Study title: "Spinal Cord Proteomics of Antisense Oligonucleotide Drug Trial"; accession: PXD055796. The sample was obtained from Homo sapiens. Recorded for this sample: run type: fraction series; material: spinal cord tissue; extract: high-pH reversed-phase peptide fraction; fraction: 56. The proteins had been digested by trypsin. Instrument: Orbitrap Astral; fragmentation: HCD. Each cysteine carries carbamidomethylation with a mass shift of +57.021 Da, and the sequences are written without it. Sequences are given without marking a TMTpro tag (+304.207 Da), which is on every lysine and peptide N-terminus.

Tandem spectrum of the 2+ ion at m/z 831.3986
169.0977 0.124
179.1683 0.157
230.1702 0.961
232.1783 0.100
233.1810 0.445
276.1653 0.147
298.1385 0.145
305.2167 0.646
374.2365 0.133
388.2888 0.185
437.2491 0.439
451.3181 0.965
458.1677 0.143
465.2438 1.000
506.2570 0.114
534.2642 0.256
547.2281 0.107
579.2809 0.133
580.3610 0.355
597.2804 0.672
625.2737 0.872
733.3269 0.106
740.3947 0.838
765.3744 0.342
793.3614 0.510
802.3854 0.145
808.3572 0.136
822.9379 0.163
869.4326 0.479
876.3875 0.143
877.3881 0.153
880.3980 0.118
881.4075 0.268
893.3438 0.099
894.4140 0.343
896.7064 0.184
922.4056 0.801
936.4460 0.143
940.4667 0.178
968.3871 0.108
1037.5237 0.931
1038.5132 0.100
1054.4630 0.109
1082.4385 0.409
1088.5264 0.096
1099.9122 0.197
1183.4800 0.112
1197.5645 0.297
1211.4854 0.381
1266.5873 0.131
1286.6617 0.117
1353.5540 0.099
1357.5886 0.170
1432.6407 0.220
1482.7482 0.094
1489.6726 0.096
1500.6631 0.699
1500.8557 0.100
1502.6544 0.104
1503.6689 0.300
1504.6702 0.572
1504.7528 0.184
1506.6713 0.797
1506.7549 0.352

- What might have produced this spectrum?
  CCPAECEK
Est. probability: 99%

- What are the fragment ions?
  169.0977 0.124 [int(PA)]
179.1683 0.157 [unknown]
230.1702 0.961 [unknown]
232.1783 0.100 [unknown]
233.1810 0.445 [unknown]
276.1653 0.147 [unknown]
298.1385 0.145 [int(PAE)]
305.2167 0.646 [unknown]
374.2365 0.133 [unknown]
388.2888 0.185 [unknown]
437.2491 0.439 [a1]
451.3181 0.965 [y1]
458.1677 0.143 [int(CPAE)]
465.2438 1.000 [b1]
506.2570 0.114 [unknown]
534.2642 0.256 [unknown]
547.2281 0.107 [unknown]
579.2809 0.133 [unknown]
580.3610 0.355 [y2]
597.2804 0.672 [a2]
625.2737 0.872 [b2]
733.3269 0.106 [unknown]
740.3947 0.838 [y3]
765.3744 0.342 [unknown]
793.3614 0.510 [b4]
802.3854 0.145 [unknown]
808.3572 0.136 [unknown]
822.9379 0.163 [unknown]
869.4326 0.479 [y4]
876.3875 0.143 [unknown]
877.3881 0.153 [unknown]
880.3980 0.118 [unknown]
881.4075 0.268 [unknown]
893.3438 0.099 [unknown]
894.4140 0.343 [a5]
896.7064 0.184 [unknown]
922.4056 0.801 [b5]
936.4460 0.143 [unknown]
940.4667 0.178 [y5]
968.3871 0.108 [unknown]
1037.5237 0.931 [y6]
1038.5132 0.100 [unknown]
1054.4630 0.109 [unknown]
1082.4385 0.409 [b6]
1088.5264 0.096 [unknown]
1099.9122 0.197 [unknown]
1183.4800 0.112 [a7]
1197.5645 0.297 [unknown]
1211.4854 0.381 [b7]
1266.5873 0.131 [unknown]
1286.6617 0.117 [unknown]
1353.5540 0.099 [unknown]
1357.5886 0.170 [unknown]
1432.6407 0.220 [unknown]
1482.7482 0.094 [unknown]
1489.6726 0.096 [unknown]
1500.6631 0.699 [unknown]
1500.8557 0.100 [unknown]
1502.6544 0.104 [unknown]
1503.6689 0.300 [unknown]
1504.6702 0.572 [unknown]
1504.7528 0.184 [unknown]
1506.6713 0.797 [unknown]
1506.7549 0.352 [unknown]

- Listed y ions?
  y1, y2, y3, y4, y5 and y6.

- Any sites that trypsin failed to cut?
  No missed cleavages.